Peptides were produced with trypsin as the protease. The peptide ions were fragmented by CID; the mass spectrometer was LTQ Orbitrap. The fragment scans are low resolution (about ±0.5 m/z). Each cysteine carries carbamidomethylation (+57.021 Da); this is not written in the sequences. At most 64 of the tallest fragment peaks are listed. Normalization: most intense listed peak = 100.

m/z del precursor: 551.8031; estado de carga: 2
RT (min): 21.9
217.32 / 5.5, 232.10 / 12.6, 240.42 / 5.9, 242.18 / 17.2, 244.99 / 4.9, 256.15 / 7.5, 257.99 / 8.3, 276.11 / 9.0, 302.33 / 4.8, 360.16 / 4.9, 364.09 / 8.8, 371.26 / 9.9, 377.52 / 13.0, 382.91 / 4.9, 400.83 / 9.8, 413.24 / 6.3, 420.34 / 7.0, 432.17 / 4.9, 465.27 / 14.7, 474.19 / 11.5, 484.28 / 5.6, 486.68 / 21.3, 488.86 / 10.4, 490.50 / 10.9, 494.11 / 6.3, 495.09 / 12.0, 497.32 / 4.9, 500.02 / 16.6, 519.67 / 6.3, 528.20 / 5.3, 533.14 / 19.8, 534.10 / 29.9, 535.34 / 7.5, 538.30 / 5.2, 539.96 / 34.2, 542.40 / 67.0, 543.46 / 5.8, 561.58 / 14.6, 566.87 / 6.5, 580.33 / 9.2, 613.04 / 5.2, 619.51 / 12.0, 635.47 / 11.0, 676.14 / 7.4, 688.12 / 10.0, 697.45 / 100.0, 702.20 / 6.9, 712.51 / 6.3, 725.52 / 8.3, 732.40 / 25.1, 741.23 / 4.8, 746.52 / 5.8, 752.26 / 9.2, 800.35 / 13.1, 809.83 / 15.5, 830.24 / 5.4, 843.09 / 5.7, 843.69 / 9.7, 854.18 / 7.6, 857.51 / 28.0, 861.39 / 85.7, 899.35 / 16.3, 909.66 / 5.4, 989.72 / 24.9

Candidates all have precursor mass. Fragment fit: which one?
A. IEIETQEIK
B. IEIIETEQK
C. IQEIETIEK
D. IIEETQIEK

C - IQEIETIEK. Matching b and y ions: 3 for A, 2 for B, 11 for C and 3 for D.

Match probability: 0.98
Matched peaks:
242.18,b2
276.11,y2
371.26,b3
484.28,b4
490.50,y4
542.40,parent-H2O^2
619.51,y5
697.45,b6-NH3
732.40,y6
861.39,y7
989.72,y8